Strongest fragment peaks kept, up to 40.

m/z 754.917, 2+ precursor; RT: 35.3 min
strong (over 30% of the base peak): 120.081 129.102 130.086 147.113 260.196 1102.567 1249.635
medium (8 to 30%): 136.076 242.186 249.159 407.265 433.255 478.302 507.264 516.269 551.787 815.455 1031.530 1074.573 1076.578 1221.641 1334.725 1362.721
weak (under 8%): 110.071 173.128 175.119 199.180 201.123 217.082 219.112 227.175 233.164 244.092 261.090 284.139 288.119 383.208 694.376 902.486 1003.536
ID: LYRPWVSEAFLK
Conf.: near certain
Mods: none
Explained intensity: 94%
Backbone bonds with an ion: 7 of 11
Source protein: Pyruvate:ferredoxin oxidoreductase (nifJ, C7GD83)
Measured neutral mass: 1507.819 Da
Stretches of unproven order: L1-R3, P4-V6
What each peak is: imm. F (120.081) | y1-H2O (129.102) | y1-NH3 (130.086) | imm. Y (136.076) | y1 (147.113) | SE internal (217.082) | AF internal (219.112) | y2-H2O (242.186) | a2 (249.159) | y2 (260.196) | PW internal (284.139) | SEA internal (288.119) | PWV internal (383.208) | y3 (407.265) | b3 (433.255) | y4 (478.302) | b8-H2O^2 (507.264) | b8^2 (516.269) | b9^2 (551.787) | y6 (694.376) | b6 (815.455) | b7 (902.486) | a8 (1003.536) | b8 (1031.530) | a9 (1074.573) | y9 (1076.578) | b9 (1102.567) | a10 (1221.641) | b10 (1249.635) | a11 (1334.725) | b11 (1362.721)

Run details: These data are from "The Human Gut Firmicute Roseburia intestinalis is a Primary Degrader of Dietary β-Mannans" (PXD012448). The sample under study is from Roseburia intestinalis L1-82. Sample details: strain: L1-82; genome: PRJNA30005; medium: YCFA with 0.5% glucose; time: mid-exponential phase. Digestion was done with trypsin. The fragmentation method was HCD, and the measurements were made on Q Exactive.